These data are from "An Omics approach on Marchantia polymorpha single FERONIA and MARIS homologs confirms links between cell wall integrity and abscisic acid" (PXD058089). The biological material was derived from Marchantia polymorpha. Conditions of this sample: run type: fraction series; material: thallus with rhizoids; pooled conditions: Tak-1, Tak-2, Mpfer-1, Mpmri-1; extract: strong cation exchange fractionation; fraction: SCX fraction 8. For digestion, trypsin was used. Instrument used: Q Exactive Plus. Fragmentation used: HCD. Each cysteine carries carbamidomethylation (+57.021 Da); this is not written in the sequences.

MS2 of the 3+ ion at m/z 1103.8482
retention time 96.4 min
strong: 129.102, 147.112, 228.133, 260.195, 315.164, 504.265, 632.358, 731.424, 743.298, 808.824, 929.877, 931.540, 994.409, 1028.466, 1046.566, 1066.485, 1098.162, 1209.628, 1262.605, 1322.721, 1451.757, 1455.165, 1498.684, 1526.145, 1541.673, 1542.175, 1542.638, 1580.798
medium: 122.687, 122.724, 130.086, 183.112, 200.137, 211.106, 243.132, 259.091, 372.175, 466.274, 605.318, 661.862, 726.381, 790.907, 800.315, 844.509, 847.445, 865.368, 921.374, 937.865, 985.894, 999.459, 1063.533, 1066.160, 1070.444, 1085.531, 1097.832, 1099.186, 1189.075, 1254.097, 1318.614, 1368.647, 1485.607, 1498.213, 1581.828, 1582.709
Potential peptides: {"INSSGDTEEHASQEMLEEIYDSIVKDEIK": "99%"}
Precursor error: -0.4 ppm | Backbone bonds with an ion: 18 of 28 | Order not shown by the fragments: I1-N2, S4-D6, T7-E9, H10-E14, D26-E27
Annotation: y1 = 147.112, y2 = 260.195, y4 = 504.265, y5 = 632.358, y6 = 731.424, y7 = 844.509, y8 = 931.540, y8++ = 466.274, y9 = 1046.566, y10 = 1209.628, y10++ = 605.318, y11 = 1322.721, y11++ = 661.862, y12 = 1451.757, y12++ = 726.381, y13 = 1580.798, y13++ = 790.907, y14++ = 847.445, y20++ = 1189.075, y23++ = 1368.647, b2 = 228.133, b3 = 315.164, b14 = 1485.607, b14++ = 743.298, b15++ = 808.824, b16++ = 865.368, b18++ = 994.409, y1-H2O = 129.102, y1-NH3 = 130.086, b2-NH3 = 211.106, b15-NH3++ = 800.315, b17-NH3++ = 921.374, b18-NH3++ = 985.894, a2 = 200.137, parent-H2O+++ = 1097.832, parent-NH3+++ = 1098.162, internal LE = 243.132, internal EE = 259.091, internal LEE = 372.175